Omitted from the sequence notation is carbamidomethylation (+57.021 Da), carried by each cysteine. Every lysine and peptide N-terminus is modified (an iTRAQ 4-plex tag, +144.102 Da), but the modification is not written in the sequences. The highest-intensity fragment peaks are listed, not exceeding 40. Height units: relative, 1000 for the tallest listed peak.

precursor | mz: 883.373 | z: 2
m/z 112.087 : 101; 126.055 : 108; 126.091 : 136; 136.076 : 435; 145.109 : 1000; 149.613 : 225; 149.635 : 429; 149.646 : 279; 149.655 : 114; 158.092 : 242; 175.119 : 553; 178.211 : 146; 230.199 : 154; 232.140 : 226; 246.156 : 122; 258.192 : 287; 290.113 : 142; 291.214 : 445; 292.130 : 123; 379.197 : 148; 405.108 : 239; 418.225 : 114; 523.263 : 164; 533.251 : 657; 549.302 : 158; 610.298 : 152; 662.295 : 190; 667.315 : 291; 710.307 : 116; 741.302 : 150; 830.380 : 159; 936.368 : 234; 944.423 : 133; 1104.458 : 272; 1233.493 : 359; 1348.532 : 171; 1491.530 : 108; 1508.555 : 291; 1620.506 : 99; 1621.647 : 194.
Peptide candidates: {"ICDECNYGSYQGR": 0.99}
Modified residues: only the fixed ones; Chemical formula: C69[13C]3H108N21[15N]O26S2; Calculated monoisotopic mass: 1764.7318 Da; Matched intensity: 69%; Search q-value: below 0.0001; Protein's organism: Mus musculus; Precursor neutral mass: 1764.731 Da
What each peak is:
m/z 112.087 : 101 <immonium R-NH3>; 126.055 : 108 <unknown>; 126.091 : 136 <unknown>; 136.076 : 435 <immonium Y>; 145.109 : 1000 <cleaved tag>; 149.613 : 225 <unknown>; 149.635 : 429 <unknown>; 149.646 : 279 <unknown>; 149.655 : 114 <unknown>; 158.092 : 242 <y1-NH3>; 175.119 : 553 <y1>; 178.211 : 146 <unknown>; 230.199 : 154 <a1>; 232.140 : 226 <y2>; 246.156 : 122 <unknown>; 258.192 : 287 <b1>; 290.113 : 142 <unknown>; 291.214 : 445 <unknown>; 292.130 : 123 <internal-YQ>; 379.197 : 148 <unknown>; 405.108 : 239 <internal-CDE>; 418.225 : 114 <b2>; 523.263 : 164 <y4>; 533.251 : 657 <b3>; 549.302 : 158 <unknown>; 610.298 : 152 <y5>; 662.295 : 190 <b4>; 667.315 : 291 <y6>; 710.307 : 116 <unknown>; 741.302 : 150 <unknown>; 830.380 : 159 <y7>; 936.368 : 234 <b6>; 944.423 : 133 <y8>; 1104.458 : 272 <y9>; 1233.493 : 359 <y10>; 1348.532 : 171 <y11>; 1491.530 : 108 <y12-NH3>; 1508.555 : 291 <y12>; 1620.506 : 99 <unknown>; 1621.647 : 194 <unknown>.

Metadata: Derived from Mus musculus. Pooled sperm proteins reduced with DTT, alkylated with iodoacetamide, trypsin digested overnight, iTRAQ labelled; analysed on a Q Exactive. Sample conditions: material: sperm; itraq mix: Cmtm4 knockout and wild type. Enzyme: trypsin. The instrument in this experiment was Q Exactive.